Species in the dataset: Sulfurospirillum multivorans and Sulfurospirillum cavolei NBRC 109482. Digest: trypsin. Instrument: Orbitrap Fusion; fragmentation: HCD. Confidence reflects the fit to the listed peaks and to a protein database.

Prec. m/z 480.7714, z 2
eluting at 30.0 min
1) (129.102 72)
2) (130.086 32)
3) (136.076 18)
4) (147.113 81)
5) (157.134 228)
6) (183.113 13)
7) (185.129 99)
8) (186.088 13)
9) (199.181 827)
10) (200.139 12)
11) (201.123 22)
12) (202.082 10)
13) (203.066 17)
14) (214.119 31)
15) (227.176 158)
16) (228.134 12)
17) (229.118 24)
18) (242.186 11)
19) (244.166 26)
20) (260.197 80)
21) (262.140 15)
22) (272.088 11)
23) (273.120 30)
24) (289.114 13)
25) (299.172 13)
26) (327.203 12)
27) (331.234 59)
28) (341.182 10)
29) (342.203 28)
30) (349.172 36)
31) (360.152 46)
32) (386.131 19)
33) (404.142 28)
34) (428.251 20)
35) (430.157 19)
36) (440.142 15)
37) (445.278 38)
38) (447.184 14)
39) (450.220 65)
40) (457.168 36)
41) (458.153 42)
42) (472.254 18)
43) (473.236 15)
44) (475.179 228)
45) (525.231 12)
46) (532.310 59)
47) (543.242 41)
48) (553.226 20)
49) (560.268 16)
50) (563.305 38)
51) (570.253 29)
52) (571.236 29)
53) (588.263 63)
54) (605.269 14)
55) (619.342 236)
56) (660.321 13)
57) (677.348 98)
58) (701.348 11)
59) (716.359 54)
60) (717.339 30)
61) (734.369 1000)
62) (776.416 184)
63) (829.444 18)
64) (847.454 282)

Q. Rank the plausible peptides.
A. LLDSSNALK, confident

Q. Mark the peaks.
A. {"y1-18": 129.10, "y1-17": 130.09, "y1": 147.11, "internal AL-28": 157.13, "internal AL": 185.13, "internal NA": 186.09, "a2": 199.18, "internal LD-28": 201.12, "internal SN": 202.08, "internal DS": 203.07, "b2": 227.18, "internal LD": 229.12, "y2-18": 242.19, "y2": 260.20, "internal SNA": 273.12, "internal SSN": 289.11, "internal NAL": 299.17, "y3": 331.23, "b3": 342.20, "internal SSNA": 360.15, "internal DSSN": 404.14, "y4-17": 428.25, "y4": 445.28, "p-17^2+": 472.25, "y5": 532.31, "y6": 619.34, "b7": 701.35, "y7-18": 716.36, "y7-17": 717.34, "y7": 734.37, "y8-18": 829.44, "y8": 847.45}

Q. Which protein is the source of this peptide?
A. SYLF family lipoprotein (SMUL_1126, A0AA86AMA1, Sulfurospirillum multivorans), residues 26 to 34.

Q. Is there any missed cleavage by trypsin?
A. Missed cleavages: none.

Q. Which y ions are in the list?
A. y1, y2, y3, y4, y5, y6, y7 and y8.